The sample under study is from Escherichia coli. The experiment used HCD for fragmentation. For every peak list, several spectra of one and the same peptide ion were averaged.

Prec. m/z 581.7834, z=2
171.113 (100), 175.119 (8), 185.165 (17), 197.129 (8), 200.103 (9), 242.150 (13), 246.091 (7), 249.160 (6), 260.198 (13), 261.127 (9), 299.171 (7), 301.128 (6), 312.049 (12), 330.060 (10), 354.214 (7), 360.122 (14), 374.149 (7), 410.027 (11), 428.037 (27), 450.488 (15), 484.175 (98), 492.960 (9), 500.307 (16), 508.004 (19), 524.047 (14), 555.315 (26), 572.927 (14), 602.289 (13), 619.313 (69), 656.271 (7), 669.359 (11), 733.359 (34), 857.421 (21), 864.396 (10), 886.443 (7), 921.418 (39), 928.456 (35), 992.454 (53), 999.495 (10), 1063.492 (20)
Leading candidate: VAAGMNPM[Oxidation]DLK [confident]
PTMs: oxidation on M8; Calculated monoisotopic mass: 1161.5522 Da; Share of listed intensity explained: 62%; Bonds covered: 7 of 10
Peak annotations:
b2+	171.113
int(AAG)	200.103
b3+	242.150
int(MN)	246.091
y2+	260.198
b4+	299.171
int(PM[Oxidation]D)	360.122
int(AGMN)	374.149
y5-CH4SO+	555.315
y5-NH3+	602.289
y5+	619.313
y6-CH4SO+	669.359
y6+	733.359
y8-CH4SO+	857.421
y7+	864.396
y8+	921.418
y9-CH4SO+	928.456
y9+	992.454
y10-CH4SO+	999.495
y10+	1063.492